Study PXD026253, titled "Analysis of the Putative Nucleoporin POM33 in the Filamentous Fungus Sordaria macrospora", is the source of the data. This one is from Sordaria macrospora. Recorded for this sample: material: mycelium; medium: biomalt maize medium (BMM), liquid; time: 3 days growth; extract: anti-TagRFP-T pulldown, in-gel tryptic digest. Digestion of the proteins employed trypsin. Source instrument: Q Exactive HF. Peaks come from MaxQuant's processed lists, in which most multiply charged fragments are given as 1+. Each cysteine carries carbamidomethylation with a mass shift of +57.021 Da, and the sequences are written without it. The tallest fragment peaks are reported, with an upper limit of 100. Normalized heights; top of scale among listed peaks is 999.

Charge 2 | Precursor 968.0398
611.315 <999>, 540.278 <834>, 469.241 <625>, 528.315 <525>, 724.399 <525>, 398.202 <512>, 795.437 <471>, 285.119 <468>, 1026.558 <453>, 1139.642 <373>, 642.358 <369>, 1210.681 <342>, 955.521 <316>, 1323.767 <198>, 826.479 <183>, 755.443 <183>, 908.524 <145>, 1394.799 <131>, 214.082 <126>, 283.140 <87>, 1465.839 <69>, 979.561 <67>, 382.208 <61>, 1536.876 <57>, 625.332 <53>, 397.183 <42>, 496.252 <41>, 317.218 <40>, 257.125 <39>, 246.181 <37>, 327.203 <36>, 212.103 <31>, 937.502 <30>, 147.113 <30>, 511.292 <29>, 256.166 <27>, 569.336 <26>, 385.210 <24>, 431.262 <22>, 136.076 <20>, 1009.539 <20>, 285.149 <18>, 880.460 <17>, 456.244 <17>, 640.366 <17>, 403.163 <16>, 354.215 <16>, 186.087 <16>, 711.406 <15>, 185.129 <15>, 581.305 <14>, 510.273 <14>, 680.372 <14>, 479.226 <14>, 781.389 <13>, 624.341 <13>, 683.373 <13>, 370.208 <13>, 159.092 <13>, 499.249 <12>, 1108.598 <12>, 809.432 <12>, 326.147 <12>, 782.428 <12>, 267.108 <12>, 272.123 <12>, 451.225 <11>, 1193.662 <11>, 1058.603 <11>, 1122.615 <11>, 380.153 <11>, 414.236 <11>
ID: LGDVIASLEGRVKSLEAR + a sodium ion in place of a proton (+21.982 Da) (site open) (prob. 40%)
Interpreted peaks:
1210.681 → b12
955.521 → b10
397.183 → y3
937.502 → b10-18
569.336 → b6
385.210 → b4
640.366 → y11^2+
510.273 → y4
1193.662 → b12-17
380.153 → y3-17